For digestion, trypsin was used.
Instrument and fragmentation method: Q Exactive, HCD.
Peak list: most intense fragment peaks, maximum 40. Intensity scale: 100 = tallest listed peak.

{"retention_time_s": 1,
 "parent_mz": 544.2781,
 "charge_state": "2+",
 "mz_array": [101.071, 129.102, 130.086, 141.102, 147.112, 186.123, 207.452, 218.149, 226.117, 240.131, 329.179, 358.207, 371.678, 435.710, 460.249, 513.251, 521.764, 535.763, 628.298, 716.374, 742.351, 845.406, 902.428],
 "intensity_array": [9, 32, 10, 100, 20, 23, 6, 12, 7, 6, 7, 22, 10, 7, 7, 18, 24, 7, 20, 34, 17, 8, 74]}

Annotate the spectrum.
147.112 -> y1 +K, 218.149 -> y2 +A, 460.249 -> y4 +NQ, 902.428 -> y8, 186.123 -> b2 +KG, 628.298 -> b6, 742.351 -> b7 +N, 371.678 -> b7++, 129.102 -> y1-H2O, 130.086 -> y1-NH3, 329.179 -> y3-NH3, 535.763 -> p-NH3++, 101.071 -> imm Q

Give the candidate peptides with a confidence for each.
KGEANQNQAK
Chance of being right: 0.95

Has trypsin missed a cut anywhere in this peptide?
1 altogether: after K1.

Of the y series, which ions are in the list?
y1, y2, y4 and y8.